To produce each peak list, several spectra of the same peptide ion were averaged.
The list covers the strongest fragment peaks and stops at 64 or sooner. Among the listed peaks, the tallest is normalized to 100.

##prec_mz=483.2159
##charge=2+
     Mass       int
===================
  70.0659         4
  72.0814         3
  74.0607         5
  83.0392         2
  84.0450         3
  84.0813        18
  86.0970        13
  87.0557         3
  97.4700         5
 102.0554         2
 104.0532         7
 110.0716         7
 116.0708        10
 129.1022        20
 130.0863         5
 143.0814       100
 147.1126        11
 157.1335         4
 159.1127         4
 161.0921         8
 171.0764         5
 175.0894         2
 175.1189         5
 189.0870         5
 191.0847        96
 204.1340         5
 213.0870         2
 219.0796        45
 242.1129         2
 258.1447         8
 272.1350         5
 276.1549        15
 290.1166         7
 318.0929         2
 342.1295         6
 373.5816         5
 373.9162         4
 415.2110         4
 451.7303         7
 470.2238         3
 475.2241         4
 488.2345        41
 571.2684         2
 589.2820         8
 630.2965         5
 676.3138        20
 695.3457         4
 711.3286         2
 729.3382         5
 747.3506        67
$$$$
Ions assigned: 70.0659 -> immonium P, 74.0607 -> immonium T, 84.0450 -> immonium E-H2O, 84.0813 -> immonium K-NH3, 102.0554 -> immonium E, 104.0532 -> immonium M, 129.1022 -> y1-H2O, 130.0863 -> y1-NH3, 147.1126 -> y1, 161.0921 -> internal ST-CO, 171.0764 -> internal ST-H2O, 189.0870 -> internal ST, 191.0847 -> a2, 213.0870 -> internal PD, 219.0796 -> b2, 258.1447 -> y2-H2O, 276.1549 -> y2, 290.1166 -> b3, 342.1295 -> internal PDE, 470.2238 -> y4-H2O, 488.2345 -> y4, 571.2684 -> y5-H2O, 589.2820 -> y5, 676.3138 -> y6, 729.3382 -> y7-H2O, 747.3506 -> y7
Candidate peptides:
1) SMASTPDEK (confidence 0.99)
Mods: none
Theoretical neutral mass: 964.4172 Da
Share of listed intensity explained: 67%
Cleavages seen: 6 of 8

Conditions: Species of origin: Escherichia coli. Fragmentation mode: HCD.